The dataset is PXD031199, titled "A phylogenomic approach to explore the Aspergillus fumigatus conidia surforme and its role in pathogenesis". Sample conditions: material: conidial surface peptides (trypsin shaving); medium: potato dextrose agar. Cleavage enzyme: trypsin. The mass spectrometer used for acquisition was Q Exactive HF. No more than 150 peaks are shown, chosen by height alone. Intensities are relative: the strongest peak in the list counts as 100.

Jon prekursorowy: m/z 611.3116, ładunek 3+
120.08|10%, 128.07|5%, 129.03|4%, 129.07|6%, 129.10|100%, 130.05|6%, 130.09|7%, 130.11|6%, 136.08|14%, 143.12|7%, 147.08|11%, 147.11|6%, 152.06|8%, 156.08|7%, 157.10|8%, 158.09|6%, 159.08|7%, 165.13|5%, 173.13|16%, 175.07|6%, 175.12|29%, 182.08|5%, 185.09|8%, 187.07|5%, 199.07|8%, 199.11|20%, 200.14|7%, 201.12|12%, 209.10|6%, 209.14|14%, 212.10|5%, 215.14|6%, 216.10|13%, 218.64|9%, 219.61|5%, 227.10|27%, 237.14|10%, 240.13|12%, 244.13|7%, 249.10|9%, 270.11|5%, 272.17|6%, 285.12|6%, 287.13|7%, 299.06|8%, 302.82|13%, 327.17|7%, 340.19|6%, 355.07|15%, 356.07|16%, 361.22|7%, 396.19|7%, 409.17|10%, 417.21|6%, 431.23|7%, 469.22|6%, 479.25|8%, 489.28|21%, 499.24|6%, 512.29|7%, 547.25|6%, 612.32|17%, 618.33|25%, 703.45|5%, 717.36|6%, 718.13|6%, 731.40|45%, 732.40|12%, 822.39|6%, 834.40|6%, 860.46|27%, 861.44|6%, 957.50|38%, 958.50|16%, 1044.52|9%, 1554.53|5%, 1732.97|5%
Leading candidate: SSQKSQAASPELEQSVR
Conf.: confident
Calculated monoisotopic mass: 1830.9072 Da
Matched intensity: 34%
Bond coverage: 11 of 16
Measured neutral mass: 1830.913 Da
Matched peaks: 175.12 = y1 +R; 361.22 = y3 +SV; 489.28 = y4 +Q; 618.33 = y5 +E; 731.40 = y6 +L; 860.46 = y7 +E; 957.50 = y8 +P; 479.25 = y8^2; 1044.52 = y9 +S; 175.07 = b2 +SS; 431.23 = b4 +QK; 717.36 = b7 +SQA; 158.09 = y1-NH3; 285.12 = b3-H2O; 147.08 = a2; 287.13 = SQA internal; 327.17 = AASP internal; 340.19 = PEL internal; 732.40 = y6 M+1; 958.50 = y8 M+1